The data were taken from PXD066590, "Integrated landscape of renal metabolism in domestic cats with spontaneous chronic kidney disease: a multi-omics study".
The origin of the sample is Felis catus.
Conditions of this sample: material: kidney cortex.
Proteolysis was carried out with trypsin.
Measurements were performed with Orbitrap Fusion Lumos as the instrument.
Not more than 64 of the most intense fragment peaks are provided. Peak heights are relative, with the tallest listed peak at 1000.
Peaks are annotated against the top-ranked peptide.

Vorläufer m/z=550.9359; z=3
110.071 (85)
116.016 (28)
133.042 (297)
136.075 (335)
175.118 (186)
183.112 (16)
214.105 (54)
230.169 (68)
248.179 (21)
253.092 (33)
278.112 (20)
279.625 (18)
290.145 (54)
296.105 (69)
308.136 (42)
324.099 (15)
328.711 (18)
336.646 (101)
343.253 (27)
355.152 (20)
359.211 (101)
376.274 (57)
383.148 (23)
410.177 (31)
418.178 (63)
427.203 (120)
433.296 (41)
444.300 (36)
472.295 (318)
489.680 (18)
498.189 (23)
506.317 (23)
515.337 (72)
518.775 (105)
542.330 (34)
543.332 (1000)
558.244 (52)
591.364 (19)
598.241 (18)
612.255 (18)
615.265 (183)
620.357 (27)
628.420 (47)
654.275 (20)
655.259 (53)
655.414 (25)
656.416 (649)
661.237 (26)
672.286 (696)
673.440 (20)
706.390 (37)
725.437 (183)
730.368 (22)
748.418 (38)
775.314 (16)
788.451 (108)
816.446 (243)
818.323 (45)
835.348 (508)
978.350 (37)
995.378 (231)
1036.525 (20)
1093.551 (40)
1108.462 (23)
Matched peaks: {"b(3)": 543.332, "y(6)": 672.286, "b(4)": 656.416, "y(7)": 835.348, "imm. Y": 136.075, "b(2)": 472.295, "imm. C(cam)": 133.042, "b(5)": 816.446, "y(8)": 995.378, "y(1)": 175.118, "y(5)": 615.265, "y(3)": 427.203, "a(5)": 788.451, "b(1)": 359.211, "y(6)^2+": 336.646, "imm. H": 110.071, "a(3)": 515.337, "int C(cam)Y-CO": 296.105, "whole tag": 230.169, "y(7)^2+": 418.178, "y(2)": 290.145, "y(3)^2+": 214.105, "y(6)-NH3": 655.259, "y(4)": 558.244, "a(4)": 628.420, "y(7)-NH3": 818.323, "y(5)^2+": 308.136, "b(8)": 1093.551, "y(8)-NH3": 978.350, "a(2)": 444.300, "int HD": 253.092, "y(3)-NH3": 410.177, "y(8)^2+": 498.189, "y(9)": 1108.462, "int GGMH": 383.148, "b(7)": 1036.525, "int YGG": 278.112, "y(6)-H2O": 654.275, "y(8)-NH3^2+": 489.680, "y(4)^2+": 279.625, "y(5)-NH3": 598.241, "int C(cam)Y": 324.099}
Call: (tmt)-ELALC(cam)YGGMHDR
ID confidence: 99%
Other contenders: none
Elemental formula: C67[13C]4H112N19[15N]O21S2
Calculated mass: 1649.7857 Da
Precursor mass error: +0.1 ppm
Share of listed intensity explained: 88%
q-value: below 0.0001
Neutral mass: 1649.786 Da
Stretches of unproven order: none